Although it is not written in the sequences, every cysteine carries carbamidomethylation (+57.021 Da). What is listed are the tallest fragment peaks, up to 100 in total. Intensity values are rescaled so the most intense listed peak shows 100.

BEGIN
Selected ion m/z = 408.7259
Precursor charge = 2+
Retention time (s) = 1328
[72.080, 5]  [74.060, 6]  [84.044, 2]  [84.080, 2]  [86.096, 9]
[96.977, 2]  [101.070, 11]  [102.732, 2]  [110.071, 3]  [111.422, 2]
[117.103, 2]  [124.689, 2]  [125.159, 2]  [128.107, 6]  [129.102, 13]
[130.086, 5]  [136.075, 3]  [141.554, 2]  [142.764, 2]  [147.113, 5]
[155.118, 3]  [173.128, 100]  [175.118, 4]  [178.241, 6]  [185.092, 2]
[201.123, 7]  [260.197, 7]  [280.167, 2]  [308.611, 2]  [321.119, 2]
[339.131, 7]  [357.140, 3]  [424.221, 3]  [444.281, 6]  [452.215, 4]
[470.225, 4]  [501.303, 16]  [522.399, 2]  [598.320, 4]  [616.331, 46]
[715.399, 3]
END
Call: TVDGPSLK 0.99
Mods: none; Chemical formula: C35H61N9O13; Calculated monoisotopic mass: 815.4389 Da; Matched intensity: 78%; Cleavages seen: 7 of 7; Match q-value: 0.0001
Peak annotations:
- 72.080: imm V
- 74.060: a1
- 84.080: imm K-NH3
- 86.096: imm L/I
- 129.102: y1-H2O
- 130.086: y1-NH3
- 147.113: y1
- 173.128: a2
- 185.092: int. PS
- 201.123: b2
- 260.197: y2
- 357.140: int. DGPS
- 444.281: y4
- 452.215: b5-H2O
- 470.225: b5
- 501.303: y5
- 598.320: y6-H2O
- 616.331: y6
- 715.399: y7

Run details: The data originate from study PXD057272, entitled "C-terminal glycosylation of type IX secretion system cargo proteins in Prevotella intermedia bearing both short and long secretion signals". In terms of species, the sample is from Prevotella intermedia ATCC 25611 = DSM 20706. The sample: strain: ATCC 25611; medium: brain-heart infusion and tryptic soy broth with hemin, vitamin K and cysteine; time: 24 h growth. The protease used was trypsin. Data acquired on Orbitrap Fusion Lumos.